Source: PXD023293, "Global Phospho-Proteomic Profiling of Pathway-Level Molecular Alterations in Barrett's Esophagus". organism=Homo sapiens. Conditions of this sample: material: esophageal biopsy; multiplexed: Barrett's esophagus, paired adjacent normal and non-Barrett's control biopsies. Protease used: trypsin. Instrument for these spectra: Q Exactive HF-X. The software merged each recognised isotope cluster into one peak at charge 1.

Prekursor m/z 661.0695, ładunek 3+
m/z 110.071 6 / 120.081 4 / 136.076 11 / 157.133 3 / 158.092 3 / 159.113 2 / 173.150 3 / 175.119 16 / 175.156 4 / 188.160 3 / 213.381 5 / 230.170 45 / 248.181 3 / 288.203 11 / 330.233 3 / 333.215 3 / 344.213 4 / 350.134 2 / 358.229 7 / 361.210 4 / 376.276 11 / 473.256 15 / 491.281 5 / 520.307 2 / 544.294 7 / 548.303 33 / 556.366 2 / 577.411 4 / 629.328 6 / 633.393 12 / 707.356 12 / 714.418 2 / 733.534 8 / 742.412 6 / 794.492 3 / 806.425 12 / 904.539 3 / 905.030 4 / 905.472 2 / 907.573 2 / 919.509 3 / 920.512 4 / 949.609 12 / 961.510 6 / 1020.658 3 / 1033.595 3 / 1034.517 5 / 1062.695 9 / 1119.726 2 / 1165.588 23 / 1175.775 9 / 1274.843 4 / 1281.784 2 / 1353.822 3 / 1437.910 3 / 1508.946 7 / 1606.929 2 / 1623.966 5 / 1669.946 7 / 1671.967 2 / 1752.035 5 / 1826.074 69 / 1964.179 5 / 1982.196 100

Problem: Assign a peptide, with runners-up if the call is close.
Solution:
* [TMT6plex]-QDAYVLLSEK[TMT6plex]K[TMT6plex] (99%)

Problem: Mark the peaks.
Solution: 136.076 is imm(Y) | 230.170 is cleaved tag | 330.233 is a1 | 350.134 is int(DAY) | 358.229 is b1 | 376.276 is y1 | 473.256 is b2 | 544.294 is b3 | 707.356 is b4 | 733.534 is y2 | 806.425 is b5 | 919.509 is b6 | 949.609 is y4 | 1062.695 is y5 | 1175.775 is y6 | 1274.843 is y7 | 1437.910 is y8 | 1508.946 is y9 | 1623.966 is y10

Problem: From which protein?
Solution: 60 kDa heat shock protein, mitochondrial (HSPD1, P10809), residues 240 to 250.

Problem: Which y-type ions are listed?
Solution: y1, y2, y4, y5, y6, y7, y8, y9 and y10.

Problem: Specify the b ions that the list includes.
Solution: b1, b2, b3, b4, b5 and b6.